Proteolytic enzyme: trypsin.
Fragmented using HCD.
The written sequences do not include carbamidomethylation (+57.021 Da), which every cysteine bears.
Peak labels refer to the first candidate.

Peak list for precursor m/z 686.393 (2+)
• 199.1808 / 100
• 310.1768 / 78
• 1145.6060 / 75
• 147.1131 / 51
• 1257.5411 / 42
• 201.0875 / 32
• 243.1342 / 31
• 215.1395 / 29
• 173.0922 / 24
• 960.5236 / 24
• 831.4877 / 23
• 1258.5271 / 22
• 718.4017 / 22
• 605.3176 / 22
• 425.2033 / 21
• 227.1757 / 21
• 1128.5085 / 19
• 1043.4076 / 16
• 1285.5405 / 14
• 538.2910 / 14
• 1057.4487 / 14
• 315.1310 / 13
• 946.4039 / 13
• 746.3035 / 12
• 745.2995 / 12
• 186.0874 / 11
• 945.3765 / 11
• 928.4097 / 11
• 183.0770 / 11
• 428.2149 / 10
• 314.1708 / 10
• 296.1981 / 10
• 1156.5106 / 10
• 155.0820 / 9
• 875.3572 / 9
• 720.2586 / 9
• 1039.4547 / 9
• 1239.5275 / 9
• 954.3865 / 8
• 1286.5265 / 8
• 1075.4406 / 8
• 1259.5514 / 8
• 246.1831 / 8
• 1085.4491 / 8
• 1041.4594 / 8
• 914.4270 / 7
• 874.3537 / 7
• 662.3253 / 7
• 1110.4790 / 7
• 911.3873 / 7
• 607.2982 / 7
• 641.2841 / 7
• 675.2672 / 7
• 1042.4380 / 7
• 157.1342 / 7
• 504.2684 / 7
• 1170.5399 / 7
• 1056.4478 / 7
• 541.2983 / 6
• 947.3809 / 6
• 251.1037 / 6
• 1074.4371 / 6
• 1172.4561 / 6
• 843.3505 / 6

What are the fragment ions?
147.1131 (y1 +K) | 246.1831 (y2 +V) | 504.2684 (y4 +EE) | 605.3176 (y5 +T) | 718.4017 (y6 +I) | 831.4877 (y7 +I) | 960.5236 (y8 +E) | 1145.6060 (y10 +GQ) | 227.1757 (b2 +LI) | 541.2983 (b5 +GQE) | 199.1808 (a2) | 315.1310 (internal-GQE) | 428.2149 (internal-IGQE)

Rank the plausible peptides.
LIGQEIITEEVK
Confidence: 99%

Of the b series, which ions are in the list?
b2 and b5.

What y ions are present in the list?
y1, y2, y4, y5, y6, y7, y8 and y10.

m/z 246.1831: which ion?
Identity of m/z 246.1831: y2 - the last 2 residues (VK), charge 1+.